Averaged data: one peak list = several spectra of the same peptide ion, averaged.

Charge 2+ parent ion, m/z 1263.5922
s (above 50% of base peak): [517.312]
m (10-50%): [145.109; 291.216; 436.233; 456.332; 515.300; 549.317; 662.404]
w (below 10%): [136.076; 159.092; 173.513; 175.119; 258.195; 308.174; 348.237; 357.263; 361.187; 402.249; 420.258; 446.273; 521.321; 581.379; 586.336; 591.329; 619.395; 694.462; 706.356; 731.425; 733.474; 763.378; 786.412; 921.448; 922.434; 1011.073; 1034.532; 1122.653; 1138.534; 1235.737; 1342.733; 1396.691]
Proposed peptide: (+144.10)-YQILC(+57.02)SNDFESYVMDPEK(+144.10), high
Modifications: an iTRAQ 4-plex tag on the N-terminus, carbamidomethylation on C5 and an iTRAQ 4-plex tag on K18
Theoretical neutral mass: 2525.1698 Da
Backbone bonds with an ion: 9 of 17
Matched peaks:
- 136.076: Imm-Y
- 145.109: cleaved tag
- 291.216: y1
- 308.174: b1
- 402.249: y2-H2O
- 420.258: y2
- 436.233: b2
- 517.312: y3
- 521.321: a3
- 549.317: b3
- 662.404: b4
- 763.378: y5
- 1138.534: b8

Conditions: Species of origin: Plasmodium falciparum. Peptide fragmentation: HCD.